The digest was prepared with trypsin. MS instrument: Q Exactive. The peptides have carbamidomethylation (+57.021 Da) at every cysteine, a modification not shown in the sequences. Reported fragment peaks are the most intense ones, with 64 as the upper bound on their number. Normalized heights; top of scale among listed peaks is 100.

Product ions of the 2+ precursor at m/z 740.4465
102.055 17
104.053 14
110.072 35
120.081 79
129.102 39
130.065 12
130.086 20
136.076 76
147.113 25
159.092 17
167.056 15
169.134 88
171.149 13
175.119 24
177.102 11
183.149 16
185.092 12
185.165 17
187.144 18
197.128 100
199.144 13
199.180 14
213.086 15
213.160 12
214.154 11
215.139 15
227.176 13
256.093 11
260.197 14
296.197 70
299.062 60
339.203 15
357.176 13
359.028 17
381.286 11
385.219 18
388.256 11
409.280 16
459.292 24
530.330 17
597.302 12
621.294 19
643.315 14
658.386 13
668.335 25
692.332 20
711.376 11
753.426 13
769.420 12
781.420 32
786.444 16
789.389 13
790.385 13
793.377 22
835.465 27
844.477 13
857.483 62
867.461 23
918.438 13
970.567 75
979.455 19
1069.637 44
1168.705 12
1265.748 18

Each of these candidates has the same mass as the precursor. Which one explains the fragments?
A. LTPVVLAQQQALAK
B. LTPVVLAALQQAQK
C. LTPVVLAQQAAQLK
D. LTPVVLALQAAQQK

C fits best. Matched b and y fragment ions: 10 for A, 8 for B, 13 for C and 8 for D.

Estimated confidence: confident, 99%
Marked peaks:
197.128,b2-18
970.567,y9
296.197,internal PVV
857.483,y8
1069.637,y10
129.102,y1-18
147.113,y1
459.292,y4
130.086,y1-17
187.144,a2
1265.748,y12
530.330,y5
409.280,internal PVVL
786.444,y7
215.139,b2
260.197,y2
658.386,y6
769.420,y7-17
1168.705,y11
388.256,y3